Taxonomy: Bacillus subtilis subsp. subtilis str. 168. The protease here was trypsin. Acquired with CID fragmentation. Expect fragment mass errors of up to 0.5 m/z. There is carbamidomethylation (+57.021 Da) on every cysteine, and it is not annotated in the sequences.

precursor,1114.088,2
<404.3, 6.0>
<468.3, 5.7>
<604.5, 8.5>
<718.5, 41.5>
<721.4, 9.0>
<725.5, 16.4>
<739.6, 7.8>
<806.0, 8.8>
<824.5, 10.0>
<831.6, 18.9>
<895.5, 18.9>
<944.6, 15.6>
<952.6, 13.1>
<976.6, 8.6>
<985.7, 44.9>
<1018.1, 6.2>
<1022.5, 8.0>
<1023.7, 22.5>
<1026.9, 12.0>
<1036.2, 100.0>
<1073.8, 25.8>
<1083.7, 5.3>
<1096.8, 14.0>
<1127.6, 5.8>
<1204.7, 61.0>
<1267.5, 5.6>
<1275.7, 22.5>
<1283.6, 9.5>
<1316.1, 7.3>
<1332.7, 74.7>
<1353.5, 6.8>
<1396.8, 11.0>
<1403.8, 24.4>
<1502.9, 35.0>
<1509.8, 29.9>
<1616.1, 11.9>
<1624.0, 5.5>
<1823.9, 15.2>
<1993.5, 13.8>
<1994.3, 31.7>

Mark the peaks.
404.3 y4; 604.5 y6; 718.5 y7; 725.5 b6; 824.5 b7; 831.6 y8; 895.5 b8; 944.6 y9; 952.6 b9; 976.6 y19-H2O++; 985.7 y19++; 1023.7 b10; 1036.2 y20++; 1073.8 y10; 1204.7 y11; 1275.7 y12; 1283.6 b12; 1332.7 y13; 1396.8 b13; 1403.8 y14; 1502.9 y15; 1509.8 b14; 1616.1 y16; 1624.0 b15; 1823.9 b17; 1994.3 b19

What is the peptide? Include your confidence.
[+43.0058]-LTPEQIVAGAMELLNEAGISK, high

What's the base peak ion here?
m/z 1036.2 corresponds to y20++, i.e. the last 20 residues (TPEQIVAGAMELLNEAGISK), charge 2+.